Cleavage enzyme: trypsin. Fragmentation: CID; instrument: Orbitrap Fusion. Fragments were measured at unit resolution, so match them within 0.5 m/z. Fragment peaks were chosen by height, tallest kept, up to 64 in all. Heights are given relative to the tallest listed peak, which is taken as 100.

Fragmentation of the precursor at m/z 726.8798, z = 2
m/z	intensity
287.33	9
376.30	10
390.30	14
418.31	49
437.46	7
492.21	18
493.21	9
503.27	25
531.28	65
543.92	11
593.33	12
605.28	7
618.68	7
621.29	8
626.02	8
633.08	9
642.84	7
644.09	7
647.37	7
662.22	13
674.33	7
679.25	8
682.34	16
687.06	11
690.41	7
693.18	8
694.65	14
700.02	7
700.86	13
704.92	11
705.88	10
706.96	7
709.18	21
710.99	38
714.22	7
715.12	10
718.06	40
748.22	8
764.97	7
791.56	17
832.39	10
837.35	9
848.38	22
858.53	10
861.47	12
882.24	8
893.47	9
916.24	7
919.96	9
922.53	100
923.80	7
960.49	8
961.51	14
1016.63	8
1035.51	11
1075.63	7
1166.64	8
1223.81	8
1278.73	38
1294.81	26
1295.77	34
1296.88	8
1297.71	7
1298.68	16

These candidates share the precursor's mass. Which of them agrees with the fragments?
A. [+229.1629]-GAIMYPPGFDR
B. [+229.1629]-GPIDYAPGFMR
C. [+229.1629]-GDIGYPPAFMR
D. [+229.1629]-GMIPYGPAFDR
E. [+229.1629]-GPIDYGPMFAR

D.

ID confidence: very strong, 99%
Ion assignments: 437.46: y3 | 605.28: y5 | 662.22: y6 | 922.53: y8 | 1035.51: y9 | 1166.64: y10 | 287.33: b1 | 418.31: b2 | 531.28: b3 | 791.56: b5 | 848.38: b6 | 1016.63: b8 | 1278.73: b10 | 390.30: a2 | 503.27: a3 | 718.06: prec-H2O 2+